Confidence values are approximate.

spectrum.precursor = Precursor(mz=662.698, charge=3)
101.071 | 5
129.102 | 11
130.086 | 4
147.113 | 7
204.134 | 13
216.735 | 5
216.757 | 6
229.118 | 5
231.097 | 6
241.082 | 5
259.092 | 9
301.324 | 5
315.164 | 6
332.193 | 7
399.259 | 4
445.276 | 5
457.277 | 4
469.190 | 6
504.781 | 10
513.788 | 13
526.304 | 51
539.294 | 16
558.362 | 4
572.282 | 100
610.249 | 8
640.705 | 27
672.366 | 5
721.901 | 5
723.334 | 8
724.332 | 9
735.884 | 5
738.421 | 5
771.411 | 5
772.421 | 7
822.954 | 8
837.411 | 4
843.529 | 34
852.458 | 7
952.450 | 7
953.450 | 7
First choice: GAPERILDRC[+31.9898]ATILLQGK
Chance of being right: 90%
Molecular formula: C84H148N26O27S | Monoisotopic mass: 1985.0728 Da | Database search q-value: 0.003 | Taxon: Mus musculus | Measured neutral mass: 1985.072 Da | Order not shown by the fragments: G1-R5, I6-D8, A11-I13
Interpreted peaks: y1 +K at 147.113; y2 +G at 204.134; y3 +Q at 332.193; y4 +L at 445.276; y5 +L at 558.362; y8 +ATI at 843.529; y13^2+ at 738.421; b8 at 852.458; b9^2+ +R at 504.781; b10^2+ +C[+31.9898] at 572.282; b14^2+ at 771.411; y1-H2O at 129.102; y1-NH3 at 130.086; y3-NH3 at 315.164; a2 at 101.071; int LD at 229.118; int ATIL at 399.259

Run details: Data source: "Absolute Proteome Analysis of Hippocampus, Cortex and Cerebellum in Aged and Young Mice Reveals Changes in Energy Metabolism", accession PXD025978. Sample organism: Mus musculus. Experimental condition: strain: C57BL/10J; extract: SDS lysate, MED FASP LysC and trypsin digest. enzyme=trypsin. Instrument: Q Exactive HF (fragmentation by HCD).